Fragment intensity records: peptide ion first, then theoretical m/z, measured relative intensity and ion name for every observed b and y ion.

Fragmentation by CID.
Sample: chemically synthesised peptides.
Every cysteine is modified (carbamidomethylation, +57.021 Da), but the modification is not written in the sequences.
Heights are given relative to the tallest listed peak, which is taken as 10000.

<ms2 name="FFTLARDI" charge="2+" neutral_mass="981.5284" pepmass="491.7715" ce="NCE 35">
<mass>237.637 247.129 294.179 295.144 344.703 368.711 396.192 403.230 418.237 426.224 474.267 509.276 580.313 587.351 688.399 736.414 835.467 851.441</mass>
<intensity>2 338 94 4260 316 49 1771 966 100 758 3208 414 267 2382 10000 616 225 445</intensity>
<ann>"y4²⁺" "y2" "y5²⁺" "b2" "y6²⁺" "b6²⁺" "b3" "y3" "y7²⁺" "b7²⁺" "y4" "b4" "b5" "y5" "y6" "b6" "y7" "b7"</ann>
</ms2>

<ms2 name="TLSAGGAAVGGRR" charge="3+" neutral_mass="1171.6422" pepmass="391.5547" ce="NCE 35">
<mass>166.114 175.119 215.139 223.135 302.171 308.188 331.220 343.706 372.217 373.208 388.242 400.728 430.230 436.246 445.263 479.762 487.251 499.773 536.305 544.331 558.288 615.369 629.325 686.406 728.394 743.427 785.415 800.449 842.437</mass>
<intensity>3 30 1404 20 82 34 16 47 204 146 1 619 20 315 17 10000 19 23 120 5 15 2 2 3 1 1 2 1 1</intensity>
<ann>"y2²⁺" "y1" "b2" "y4²⁺" "b3" "y6²⁺" "y2" "y7²⁺" "y8²⁺" "b4" "y3" "y9²⁺" "b5" "y10²⁺" "y4" "y11²⁺" "b6" "b12²⁺" "y12²⁺" "y5" "b7" "y6" "b8" "y7" "b9" "y8" "b10" "y9" "b11"</ann>
</ms2>

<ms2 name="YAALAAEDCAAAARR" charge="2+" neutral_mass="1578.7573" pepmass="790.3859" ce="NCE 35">
<mass>235.108 306.145 331.220 388.203 402.257 419.229 445.717 473.294 490.266 510.238 544.331 545.757 561.303 581.275 615.369 637.817 673.336 690.346 708.854 775.399 805.373 890.426 965.403 1019.469 1036.440 1090.506 1107.478 1161.543 1178.515 1249.552 1274.627 1345.664 1405.653 1416.701</mass>
<intensity>425 1367 116 1814 225 469 1278 277 634 378 415 522 980 597 466 667 1266 759 682 10000 1404 1532 155 160 234 231 171 528 117 203 88 29 1753 49</intensity>
<ann>"b2" "b3" "y2" "y7²⁺" "y3" "b4" "y8²⁺" "y4" "b5" "y9²⁺" "y5" "y10²⁺" "b6" "y11²⁺" "y6" "y12²⁺" "y13²⁺" "b7" "y14²⁺" "y7" "b8" "y8" "b9" "y9" "b10" "y10" "b11" "y11" "b12" "b13" "y12" "y13" "b14" "y14"</ann>
</ms2>